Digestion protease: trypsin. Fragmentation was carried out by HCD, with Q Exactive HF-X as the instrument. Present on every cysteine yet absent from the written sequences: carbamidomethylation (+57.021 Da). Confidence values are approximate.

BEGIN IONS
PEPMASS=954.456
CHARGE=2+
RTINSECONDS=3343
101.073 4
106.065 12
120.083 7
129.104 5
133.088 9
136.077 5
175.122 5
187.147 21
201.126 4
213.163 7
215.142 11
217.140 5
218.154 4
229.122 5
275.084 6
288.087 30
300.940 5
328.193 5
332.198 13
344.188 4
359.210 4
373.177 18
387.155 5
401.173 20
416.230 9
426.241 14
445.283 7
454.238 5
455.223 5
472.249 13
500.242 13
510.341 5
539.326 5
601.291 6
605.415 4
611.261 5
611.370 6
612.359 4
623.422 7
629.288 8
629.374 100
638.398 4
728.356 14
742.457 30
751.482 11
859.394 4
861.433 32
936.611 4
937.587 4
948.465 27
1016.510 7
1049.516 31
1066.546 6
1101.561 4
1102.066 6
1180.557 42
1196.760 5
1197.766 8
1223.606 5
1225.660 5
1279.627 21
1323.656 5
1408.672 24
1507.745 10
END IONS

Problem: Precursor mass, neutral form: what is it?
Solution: Take the m/z, subtract 1.00728, multiply what remains by 2, and you get 1906.897 Da.

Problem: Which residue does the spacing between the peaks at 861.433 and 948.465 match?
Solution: Measured gap 87.032 versus residue mass 87.032: a match to serine (S).

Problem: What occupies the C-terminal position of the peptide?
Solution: Arginine, symbol R.

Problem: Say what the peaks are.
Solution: 120.083: Imm-F, 175.122: y1, 201.126: int(DI-CO), 213.163: int(IV), 229.122: int(DI), 288.087: b3, 328.193: int(DIV), 359.210: y3, 373.177: a4, 401.173: b4, 416.230: y4, 472.249: a5, 500.242: b5, 601.291: a6, 629.288: b6, 728.356: b7, 859.394: b8, 861.433: y8, 948.465: y9, 1049.516: y10, 1180.557: y11, 1279.627: y12, 1408.672: y13, 1507.745: y14

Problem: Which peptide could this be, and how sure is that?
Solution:
* N[Deamidated]GDIVEVMTSPNSFGPSR: 98%

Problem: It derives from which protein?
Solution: GTP diphosphokinase (CKN69_09615, A0A2R8A0M7, Carnobacterium divergens), residues 446 to 463; number of other genes with the same peptide: 1.

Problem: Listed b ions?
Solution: b3, b4, b5, b6, b7 and b8.